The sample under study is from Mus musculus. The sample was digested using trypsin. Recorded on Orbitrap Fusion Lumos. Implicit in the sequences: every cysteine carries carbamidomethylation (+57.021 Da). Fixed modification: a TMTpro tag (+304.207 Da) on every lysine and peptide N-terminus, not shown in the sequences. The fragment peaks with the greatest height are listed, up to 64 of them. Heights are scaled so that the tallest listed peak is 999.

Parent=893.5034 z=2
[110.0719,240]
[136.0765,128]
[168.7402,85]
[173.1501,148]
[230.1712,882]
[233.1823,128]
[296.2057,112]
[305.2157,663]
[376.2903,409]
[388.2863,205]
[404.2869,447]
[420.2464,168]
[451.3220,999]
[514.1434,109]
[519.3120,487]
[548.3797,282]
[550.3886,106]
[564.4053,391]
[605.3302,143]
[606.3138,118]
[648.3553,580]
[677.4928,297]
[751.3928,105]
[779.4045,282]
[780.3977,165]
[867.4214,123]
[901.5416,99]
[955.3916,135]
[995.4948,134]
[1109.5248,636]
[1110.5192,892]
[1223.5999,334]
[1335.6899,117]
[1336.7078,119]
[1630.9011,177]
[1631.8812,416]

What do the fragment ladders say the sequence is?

Precursor m/z 893.5034, charge 2+, neutral mass 1784.992 Da.

The y ladder begins at 19.018 (water plus a proton) and is read from the C-terminus:
y1 451.3220: +432.3042 = K(+304.21)
y2 564.4053: +113.0833 = L/I
y3 677.4928: +113.0875 = L/I
Remaining mass between the last y ion and MH+: 1108.51 = a gap (residues unknown)

b fragments, read from the N-terminus, starting with one proton (1.007):
b1 404.2869: +403.2796 = V with the terminal +304.21
b2 519.3120: +115.0251 = D
b3 648.3553: +129.0433 = E
b4 779.4045: +131.0492 = M
b? 1109.5248: +330.1203 = a gap (residues unknown)
b? 1335.6899: +226.1651 = a mass that would fit L/I + L/I
End of the b ladder to MH+ - H2O: 432.30 = K(+304.21)

Reading, N- to C-terminus: VDEM<gap 330.1203>LLK (unresolved stretches are given as masses). Mass does not tell L from I, so L stands for either.

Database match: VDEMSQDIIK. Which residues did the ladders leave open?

The gap of 330.1203 is SQD, calculated 330.118.
Total: 1784.984 Da calculated, 1784.992 Da from the precursor.

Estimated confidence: 99%
Matched peaks: 305.2157 = tag ion | 376.2903 = a1 | 404.2869 = b1 | 451.3220 = y1 | 519.3120 = b2 | 564.4053 = y2 | 648.3553 = b3 | 677.4928 = y3 | 779.4045 = b4 | 1109.5248 = b7 | 1335.6899 = b9